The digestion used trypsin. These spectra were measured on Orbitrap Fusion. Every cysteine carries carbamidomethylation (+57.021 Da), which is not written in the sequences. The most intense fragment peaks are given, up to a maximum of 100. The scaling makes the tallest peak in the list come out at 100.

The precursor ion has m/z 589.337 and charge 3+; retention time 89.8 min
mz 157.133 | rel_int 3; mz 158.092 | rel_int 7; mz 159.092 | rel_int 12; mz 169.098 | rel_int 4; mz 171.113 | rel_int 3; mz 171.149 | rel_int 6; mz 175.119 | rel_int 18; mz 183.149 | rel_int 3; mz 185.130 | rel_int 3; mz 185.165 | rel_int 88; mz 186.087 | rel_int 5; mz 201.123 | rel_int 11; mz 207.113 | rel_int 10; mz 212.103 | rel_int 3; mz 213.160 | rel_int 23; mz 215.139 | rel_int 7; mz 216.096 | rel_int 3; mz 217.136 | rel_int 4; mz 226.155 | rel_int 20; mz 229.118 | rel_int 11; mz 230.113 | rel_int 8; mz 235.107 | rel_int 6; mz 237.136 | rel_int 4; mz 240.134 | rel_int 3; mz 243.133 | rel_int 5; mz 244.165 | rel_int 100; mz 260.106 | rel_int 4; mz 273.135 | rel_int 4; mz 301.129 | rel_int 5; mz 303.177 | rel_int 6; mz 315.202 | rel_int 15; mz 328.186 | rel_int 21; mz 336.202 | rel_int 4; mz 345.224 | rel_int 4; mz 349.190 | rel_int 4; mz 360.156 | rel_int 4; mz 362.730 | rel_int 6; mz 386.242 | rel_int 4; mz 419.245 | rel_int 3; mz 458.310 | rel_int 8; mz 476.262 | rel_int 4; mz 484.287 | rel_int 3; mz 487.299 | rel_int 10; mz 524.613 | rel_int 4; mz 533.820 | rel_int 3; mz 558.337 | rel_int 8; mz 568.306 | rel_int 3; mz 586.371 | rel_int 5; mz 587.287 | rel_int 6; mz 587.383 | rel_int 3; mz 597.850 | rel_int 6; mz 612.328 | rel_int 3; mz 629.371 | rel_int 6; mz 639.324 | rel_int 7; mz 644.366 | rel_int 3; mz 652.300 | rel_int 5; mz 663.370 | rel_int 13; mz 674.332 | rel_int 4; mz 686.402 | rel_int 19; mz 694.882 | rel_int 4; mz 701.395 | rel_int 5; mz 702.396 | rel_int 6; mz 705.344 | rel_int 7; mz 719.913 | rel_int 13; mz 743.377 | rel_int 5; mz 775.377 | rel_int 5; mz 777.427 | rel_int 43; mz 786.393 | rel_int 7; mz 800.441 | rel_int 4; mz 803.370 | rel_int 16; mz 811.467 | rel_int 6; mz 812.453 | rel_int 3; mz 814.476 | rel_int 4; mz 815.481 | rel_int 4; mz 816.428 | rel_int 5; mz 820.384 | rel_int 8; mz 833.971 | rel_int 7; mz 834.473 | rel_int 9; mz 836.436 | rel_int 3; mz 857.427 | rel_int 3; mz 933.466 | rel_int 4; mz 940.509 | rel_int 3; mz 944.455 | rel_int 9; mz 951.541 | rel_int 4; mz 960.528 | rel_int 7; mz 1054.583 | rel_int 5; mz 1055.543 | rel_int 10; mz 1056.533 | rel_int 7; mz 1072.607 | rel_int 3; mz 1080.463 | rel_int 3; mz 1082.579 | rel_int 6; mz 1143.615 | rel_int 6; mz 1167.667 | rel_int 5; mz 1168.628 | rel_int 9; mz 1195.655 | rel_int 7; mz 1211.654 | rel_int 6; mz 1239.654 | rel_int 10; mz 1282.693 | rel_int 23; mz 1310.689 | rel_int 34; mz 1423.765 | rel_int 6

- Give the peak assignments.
  244.165 y2 | 315.202 y3 | 386.242 y4 | 811.467 y9 | 484.287 y10(2+) | 533.820 y11(2+) | 597.850 y12(2+) | 663.370 y13(2+) | 719.913 y14(2+) | 777.427 y15(2+) | 833.971 y16(2+) | 213.160 b2 | 328.186 b3 | 226.155 y2-H2O | 185.165 a2 | 216.096 int. SAG | 240.134 int. AAP | 360.156 int. DLM | 834.473 y16(2+) iso1

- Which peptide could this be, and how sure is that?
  {"VIDLMQVRPSAGLAAPK": "99%"}

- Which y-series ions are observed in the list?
  y2, y3, y4, y9, y10, y11, y12, y13, y14, y15 and y16.

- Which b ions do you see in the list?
  b2 and b3.